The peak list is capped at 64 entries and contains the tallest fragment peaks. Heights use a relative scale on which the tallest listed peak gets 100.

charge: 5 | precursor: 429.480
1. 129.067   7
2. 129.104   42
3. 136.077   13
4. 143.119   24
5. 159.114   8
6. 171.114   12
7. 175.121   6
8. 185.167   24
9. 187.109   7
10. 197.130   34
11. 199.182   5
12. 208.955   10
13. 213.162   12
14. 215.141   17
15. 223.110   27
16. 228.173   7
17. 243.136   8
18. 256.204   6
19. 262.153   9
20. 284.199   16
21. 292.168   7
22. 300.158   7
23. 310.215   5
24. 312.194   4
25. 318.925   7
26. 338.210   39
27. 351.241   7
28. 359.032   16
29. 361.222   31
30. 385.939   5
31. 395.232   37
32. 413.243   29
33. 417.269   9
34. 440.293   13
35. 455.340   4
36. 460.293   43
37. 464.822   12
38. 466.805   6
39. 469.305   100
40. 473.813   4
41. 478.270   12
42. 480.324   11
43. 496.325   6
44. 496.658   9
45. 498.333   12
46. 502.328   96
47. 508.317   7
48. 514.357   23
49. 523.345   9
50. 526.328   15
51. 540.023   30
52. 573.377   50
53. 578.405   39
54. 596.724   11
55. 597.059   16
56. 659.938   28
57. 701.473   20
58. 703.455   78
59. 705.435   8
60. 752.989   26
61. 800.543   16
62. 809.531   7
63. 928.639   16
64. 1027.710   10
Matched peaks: {"136.077": "immonium Y", "143.119": "internal-LG-CO", "159.114": "internal-VS-CO", "171.114": "internal-LG", "175.121": "y1", "185.167": "internal-IV-CO", "187.109": "internal-VS", "213.162": "internal-IV", "215.141": "a2", "228.173": "internal-KV", "243.136": "b2", "262.153": "y2", "284.199": "internal-ILG", "292.168": "internal-YK", "310.215": "y8+++", "338.210": "b3-H2O", "351.241": "y6++", "361.222": "y3", "385.939": "y10+++", "395.232": "b4-H2O", "413.243": "b4", "440.293": "y11+++", "455.340": "internal-KVKV", "460.293": "y4", "464.822": "y8++", "469.305": "y12+++", "478.270": "internal-VSYK", "498.333": "a5", "502.328": "y13+++", "508.317": "b5-H2O", "514.357": "y9++", "526.328": "b5", "540.023": "y14+++", "573.377": "y5", "578.405": "y10++", "596.724": "y16+++", "597.059": "y16+++ isotope", "659.938": "y11++", "701.473": "y6", "703.455": "y12++", "752.989": "y13++", "800.543": "y7", "809.531": "y14++", "928.639": "y8", "1027.710": "y9"}
Match: EILGIIVSYKVKVKLVVSR - very strong, 99%
PTMs: none; Matched intensity: 82%; Bonds covered: 17 of 18; Source protein: Beta-arrestin-1 (ARRB1, P49407); Location: 313-331; Measured neutral mass: 2142.364 Da; Residues the ladder does not order: E1-I2

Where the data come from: Sample origin: Homo sapiens. Proteins were proteolysed with trypsin. The peptide ions were fragmented by HCD.